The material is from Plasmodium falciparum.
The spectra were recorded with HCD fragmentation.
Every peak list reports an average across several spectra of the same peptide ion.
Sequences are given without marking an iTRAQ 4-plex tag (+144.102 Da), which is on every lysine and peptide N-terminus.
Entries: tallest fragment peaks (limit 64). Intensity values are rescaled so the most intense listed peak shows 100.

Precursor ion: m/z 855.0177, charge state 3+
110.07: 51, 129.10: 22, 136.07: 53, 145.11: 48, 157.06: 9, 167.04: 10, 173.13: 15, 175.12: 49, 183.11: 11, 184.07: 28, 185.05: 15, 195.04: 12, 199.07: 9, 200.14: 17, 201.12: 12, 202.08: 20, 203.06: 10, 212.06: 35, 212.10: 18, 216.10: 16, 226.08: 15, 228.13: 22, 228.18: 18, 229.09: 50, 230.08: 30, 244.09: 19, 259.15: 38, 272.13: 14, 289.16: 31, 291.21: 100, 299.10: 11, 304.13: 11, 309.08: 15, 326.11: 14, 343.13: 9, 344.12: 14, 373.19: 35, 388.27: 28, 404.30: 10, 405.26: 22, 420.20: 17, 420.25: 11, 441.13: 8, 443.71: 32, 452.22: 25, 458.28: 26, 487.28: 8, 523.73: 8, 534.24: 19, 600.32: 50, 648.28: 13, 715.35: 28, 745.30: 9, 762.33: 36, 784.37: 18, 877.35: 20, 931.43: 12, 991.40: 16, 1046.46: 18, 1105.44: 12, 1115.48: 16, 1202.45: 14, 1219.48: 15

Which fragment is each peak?
y1 at 175.12, y2 at 289.16, y3 at 420.20, y4 at 534.24, y5 at 648.28, y6 at 762.33, y7 at 877.35, y8 at 991.40, y9 at 1105.44, y10 at 1219.48, b1 at 259.15, b2 at 373.19, b4 at 600.32, b5 at 715.35, y2-NH3 at 272.13, y6-NH3 at 745.30, y10-NH3 at 1202.45, b6-H3PO4 at 784.37, b7-H3PO4 at 931.43, b8-H3PO4 at 1046.46, a3 at 458.28, NNN internal at 343.13, NND internal at 344.12, whole tag at 145.11

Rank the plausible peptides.
NNLNDS(+79.97)FDSLNNNDNNNMNR [98%]

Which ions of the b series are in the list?
b1, b2, b4 and b5.

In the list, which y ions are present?
y1, y2, y3, y4, y5, y6, y7, y8, y9 and y10.